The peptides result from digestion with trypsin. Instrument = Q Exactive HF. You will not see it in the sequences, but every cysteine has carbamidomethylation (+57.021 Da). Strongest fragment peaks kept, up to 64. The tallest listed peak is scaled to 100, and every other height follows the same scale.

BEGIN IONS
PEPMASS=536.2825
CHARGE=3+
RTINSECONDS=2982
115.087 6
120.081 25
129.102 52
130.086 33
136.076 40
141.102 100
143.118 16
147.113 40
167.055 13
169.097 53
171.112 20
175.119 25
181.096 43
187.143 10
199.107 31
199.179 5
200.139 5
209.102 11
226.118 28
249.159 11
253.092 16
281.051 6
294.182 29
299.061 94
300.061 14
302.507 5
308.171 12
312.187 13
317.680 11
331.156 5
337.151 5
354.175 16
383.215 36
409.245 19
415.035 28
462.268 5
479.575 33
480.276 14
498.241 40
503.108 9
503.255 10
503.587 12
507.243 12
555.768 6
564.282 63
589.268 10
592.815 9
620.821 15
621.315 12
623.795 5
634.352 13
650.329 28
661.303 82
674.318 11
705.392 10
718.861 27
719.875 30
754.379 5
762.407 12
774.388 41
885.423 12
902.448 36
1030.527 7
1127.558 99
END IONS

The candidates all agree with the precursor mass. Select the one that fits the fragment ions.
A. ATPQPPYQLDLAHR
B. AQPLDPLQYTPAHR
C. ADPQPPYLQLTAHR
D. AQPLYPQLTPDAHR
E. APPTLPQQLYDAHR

E

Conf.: confident
Fragment annotation: 136.076 = imm. Y | 141.102 = a2 | 169.097 = b2 | 171.112 = PT-CO internal | 175.119 = y1 | 181.096 = PT-H2O internal | 199.107 = PT internal | 209.102 = AH internal | 226.118 = PQ internal | 331.156 = y5^2+ | 354.175 = PQQ internal | 383.215 = y3 | 409.245 = PPTL internal | 462.268 = b5-H2O | 480.276 = b5 | 498.241 = y4 | 507.243 = y8-NH3^2+ | 555.768 = y9-NH3^2+ | 564.282 = y9^2+ | 620.821 = y10^2+ | 634.352 = PPTLPQ internal | 661.303 = y5 | 705.392 = b7 | 719.875 = y12^2+ | 774.388 = y6 | 885.423 = y7-NH3 | 902.448 = y7 | 1127.558 = y9